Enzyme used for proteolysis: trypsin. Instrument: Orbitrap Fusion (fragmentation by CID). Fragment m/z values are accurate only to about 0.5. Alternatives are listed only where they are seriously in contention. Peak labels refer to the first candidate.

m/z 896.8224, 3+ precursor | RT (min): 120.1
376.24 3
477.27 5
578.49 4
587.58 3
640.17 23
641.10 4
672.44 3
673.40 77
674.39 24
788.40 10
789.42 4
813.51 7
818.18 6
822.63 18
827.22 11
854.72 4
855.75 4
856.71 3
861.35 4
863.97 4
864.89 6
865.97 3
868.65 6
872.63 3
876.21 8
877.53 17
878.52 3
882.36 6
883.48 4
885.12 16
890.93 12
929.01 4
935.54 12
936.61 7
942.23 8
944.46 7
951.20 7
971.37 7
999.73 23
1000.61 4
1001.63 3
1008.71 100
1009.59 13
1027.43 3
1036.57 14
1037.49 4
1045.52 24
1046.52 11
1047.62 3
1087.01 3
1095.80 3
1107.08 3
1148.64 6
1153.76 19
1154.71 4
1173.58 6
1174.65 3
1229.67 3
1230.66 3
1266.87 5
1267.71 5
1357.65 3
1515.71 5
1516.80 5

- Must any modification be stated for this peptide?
  Yes, specifically a TMT 6/10/11-plex tag on the N-terminus and a TMT 6/10/11-plex tag on K21.

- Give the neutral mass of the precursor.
  Evaluating 3 × (m/z − 1.00728) gives 2687.445 Da.

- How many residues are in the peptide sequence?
  Peptide length = 21 residues.

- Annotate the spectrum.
  y1 = 376.24, y2 = 477.27, y4 = 673.40, y4 M+1 = 674.39, y5 = 788.40, y5 M+1 = 789.42, y13 2+ = 822.63, b14 2+ = 827.22, b15 2+ = 877.53, parent-H2O 3+ = 890.93, y6 = 935.54, y6 M+1 = 936.61, b16-H2O 2+ or b16-NH3 2+ = 942.23, b7 = 944.46, b17-H2O 2+ = 999.73, b17 2+ = 1008.71, b8-H2O = 1027.43, y7 = 1036.57, y7 M+1 = 1037.49, b8 = 1045.52, b8 M+1 = 1046.52, y8 = 1173.58, y8 M+1 = 1174.65, b10 = 1229.67, b11 = 1357.65, b13 = 1515.71, b13 M+1 = 1516.80

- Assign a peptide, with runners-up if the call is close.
  #1 [+229.1629]-GVLNMSLTPSQGTHTFDPVTK[+229.1629] | almost certain, 99%

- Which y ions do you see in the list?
  y1, y2, y4, y5, y6, y7, y8 and y13.

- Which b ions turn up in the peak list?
  b7, b8, b10, b11, b13, b14, b15 and b17.